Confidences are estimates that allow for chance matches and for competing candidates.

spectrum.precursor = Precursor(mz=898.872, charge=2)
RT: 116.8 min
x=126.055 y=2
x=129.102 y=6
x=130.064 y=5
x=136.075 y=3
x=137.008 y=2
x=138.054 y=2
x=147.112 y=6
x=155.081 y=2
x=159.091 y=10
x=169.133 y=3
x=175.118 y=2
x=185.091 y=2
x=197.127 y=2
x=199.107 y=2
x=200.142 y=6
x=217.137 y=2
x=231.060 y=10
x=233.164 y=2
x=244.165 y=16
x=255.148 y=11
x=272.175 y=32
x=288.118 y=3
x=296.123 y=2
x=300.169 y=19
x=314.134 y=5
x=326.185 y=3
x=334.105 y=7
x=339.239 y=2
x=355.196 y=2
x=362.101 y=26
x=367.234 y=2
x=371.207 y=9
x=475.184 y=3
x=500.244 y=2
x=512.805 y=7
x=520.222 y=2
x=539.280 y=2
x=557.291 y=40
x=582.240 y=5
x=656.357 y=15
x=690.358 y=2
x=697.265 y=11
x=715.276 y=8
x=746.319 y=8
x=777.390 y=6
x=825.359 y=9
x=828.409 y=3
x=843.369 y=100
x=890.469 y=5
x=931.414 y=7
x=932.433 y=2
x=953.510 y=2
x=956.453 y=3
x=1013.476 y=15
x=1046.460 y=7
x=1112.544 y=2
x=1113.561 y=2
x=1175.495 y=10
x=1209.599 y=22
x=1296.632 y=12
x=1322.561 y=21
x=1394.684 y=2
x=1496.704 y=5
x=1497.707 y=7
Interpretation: DDMIFEDCGDVPSEPK [very high, 99%]
Chemical formula: C75H113N17O30S2
Monoisotopic mass: 1795.7281 Da
Matched intensity: 33%
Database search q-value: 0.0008
Residues whose order the peaks leave open: E6-D7, G9-D10, P12-E14
Peaks accounted for: y5 (557.291), b3 (362.101), y12 (1322.561), y2 (244.165), y6 (656.357), y11 (1175.495), b2 (231.060), a3 (334.105), y9 (931.414), y1-H2O (129.102), y1 (147.112), PSE internal (314.134), b4 (475.184), y8 (828.409), y3-H2O (355.196), PSE-H2O internal (296.123), y5-H2O (539.280)

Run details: The study covers Macaca mulatta and Rattus norvegicus. Experimental condition: material: dorsolateral prefrontal cortex; time: 25.3 years of age; age group: aged; extract: heat-stable fraction, total lysate (unenriched). Peptides were produced with trypsin as the protease. The mass spectrometer used for acquisition was Q Exactive.